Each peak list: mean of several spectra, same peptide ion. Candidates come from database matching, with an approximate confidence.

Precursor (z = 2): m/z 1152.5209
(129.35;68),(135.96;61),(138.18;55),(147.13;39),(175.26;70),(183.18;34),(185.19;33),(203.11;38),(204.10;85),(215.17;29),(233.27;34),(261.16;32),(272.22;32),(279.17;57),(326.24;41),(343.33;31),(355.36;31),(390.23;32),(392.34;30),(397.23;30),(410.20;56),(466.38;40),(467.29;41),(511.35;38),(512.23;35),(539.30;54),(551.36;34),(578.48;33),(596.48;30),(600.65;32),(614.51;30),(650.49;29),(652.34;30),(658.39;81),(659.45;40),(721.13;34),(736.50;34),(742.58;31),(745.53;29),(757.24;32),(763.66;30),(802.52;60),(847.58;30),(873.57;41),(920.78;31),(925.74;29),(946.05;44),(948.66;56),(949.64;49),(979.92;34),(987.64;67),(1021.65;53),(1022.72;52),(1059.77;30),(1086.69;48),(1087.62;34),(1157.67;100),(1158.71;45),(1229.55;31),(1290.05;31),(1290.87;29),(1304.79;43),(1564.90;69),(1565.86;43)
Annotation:
y1: 147.13
b2-H2O: 261.16
b2: 279.17
b3: 410.20
b4: 539.30
y6: 658.39
y6 isotope: 659.45
y7: 745.53
y8: 802.52
y9: 873.57
y10: 987.64
y11: 1086.69
y11 isotope: 1087.62
y12: 1157.67
y12 isotope: 1158.71
y13: 1304.79
y15: 1564.90
y15 isotope: 1565.86
Interpretation: M[Oxidation]MMESNPYFAVNAGSPLDVSK
Assignment confidence: toss-up, 50%
Other possibilities: MM[Oxidation]MESNPYFAVNAGSPLDVSK - toss-up, 40%; MMM[Oxidation]ESNPYFAVNAGSPLDVSK - long shot, 10%
The site of the modification is ambiguous.

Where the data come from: Sampled organism(s): Zea mays. Fragmentation = HCD. Low-resolution MS/MS; allow 0.5 m/z on fragment masses.